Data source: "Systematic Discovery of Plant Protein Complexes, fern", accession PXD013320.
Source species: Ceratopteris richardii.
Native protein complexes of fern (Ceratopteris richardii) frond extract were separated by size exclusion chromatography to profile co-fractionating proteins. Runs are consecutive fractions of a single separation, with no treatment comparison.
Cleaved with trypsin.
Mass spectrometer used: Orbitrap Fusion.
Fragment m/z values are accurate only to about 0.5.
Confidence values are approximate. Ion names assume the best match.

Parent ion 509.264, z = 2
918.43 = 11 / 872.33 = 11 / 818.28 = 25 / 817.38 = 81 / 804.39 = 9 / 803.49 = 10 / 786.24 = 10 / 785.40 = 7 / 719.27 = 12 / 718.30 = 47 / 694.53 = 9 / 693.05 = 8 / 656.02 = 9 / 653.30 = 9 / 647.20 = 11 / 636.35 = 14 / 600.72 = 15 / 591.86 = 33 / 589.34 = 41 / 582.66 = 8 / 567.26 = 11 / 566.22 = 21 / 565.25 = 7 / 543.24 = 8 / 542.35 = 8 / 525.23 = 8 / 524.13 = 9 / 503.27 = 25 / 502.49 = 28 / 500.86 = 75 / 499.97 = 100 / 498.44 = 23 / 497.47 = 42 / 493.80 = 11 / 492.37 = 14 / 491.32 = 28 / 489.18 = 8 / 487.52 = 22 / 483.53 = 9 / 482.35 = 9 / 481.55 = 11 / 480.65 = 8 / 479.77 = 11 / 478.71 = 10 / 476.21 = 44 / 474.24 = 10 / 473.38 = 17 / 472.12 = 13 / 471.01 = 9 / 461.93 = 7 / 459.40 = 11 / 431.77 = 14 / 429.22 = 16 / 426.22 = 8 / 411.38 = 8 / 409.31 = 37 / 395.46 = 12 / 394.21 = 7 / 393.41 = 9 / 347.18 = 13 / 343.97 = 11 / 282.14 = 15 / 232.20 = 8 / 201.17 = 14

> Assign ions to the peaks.
- 232.20: y2 +GR
- 347.18: y3 +D
- 476.21: y4 +E
- 589.34: y5 +L
- 718.30: y6 +E
- 817.38: y7 +V
- 409.31: y7++
- 918.43: y8 +T
- 201.17: b2 +VT
- 429.22: b4 +VE
- 542.35: b5 +L
- 282.14: b3-H2O
- 653.30: b6-H2O
- 499.97: parent-H2O++
- 719.27: y6 M+1
- 818.28: y7 M+1

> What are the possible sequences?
{"VTVELEDGR": 0.99}

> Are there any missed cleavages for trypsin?
The peptide contains none.

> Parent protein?
Zeaxanthin epoxidase, chloroplastic (KP509_11G061100, A0A8T2TTH3), residues 250 to 258.